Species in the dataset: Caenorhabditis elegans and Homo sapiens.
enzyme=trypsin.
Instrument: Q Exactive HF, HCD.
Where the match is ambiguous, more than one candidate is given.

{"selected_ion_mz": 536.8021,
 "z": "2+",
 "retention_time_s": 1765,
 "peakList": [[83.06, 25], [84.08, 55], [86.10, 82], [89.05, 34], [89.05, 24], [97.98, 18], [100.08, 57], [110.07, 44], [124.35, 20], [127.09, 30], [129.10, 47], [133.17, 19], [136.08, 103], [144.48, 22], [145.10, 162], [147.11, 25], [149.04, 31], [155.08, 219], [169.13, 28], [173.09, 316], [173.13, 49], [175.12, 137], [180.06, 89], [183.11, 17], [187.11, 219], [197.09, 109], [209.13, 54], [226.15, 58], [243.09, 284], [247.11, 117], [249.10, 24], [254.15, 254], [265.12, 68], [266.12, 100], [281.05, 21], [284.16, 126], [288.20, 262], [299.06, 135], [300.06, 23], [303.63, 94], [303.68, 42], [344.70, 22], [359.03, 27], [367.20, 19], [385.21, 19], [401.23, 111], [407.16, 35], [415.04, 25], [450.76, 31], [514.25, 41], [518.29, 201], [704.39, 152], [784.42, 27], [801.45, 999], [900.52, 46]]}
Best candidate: ATVPK[Carboxymethyl]TEIR
Posterior probability: 75%
Next best: none
Precursor neutral mass: 1071.590 Da
Peak annotations: y6 at 801.45, b2 at 173.09, y2 at 288.20, b3-H2O at 254.15, b2-H2O at 155.08, y4 at 518.29, a2 at 145.10, y5 at 704.39, y1 at 175.12, internal-PK[Carboxymethyl] at 284.16, y6^2 at 401.23, imm L/I at 86.10, y7 at 900.52, internal-PK[Carboxymethyl]TE at 514.25, y7^2 at 450.76, y6-NH3 at 784.42, internal-PK[Carboxymethyl]T-H2O at 367.20, internal-PK[Carboxymethyl]T at 385.21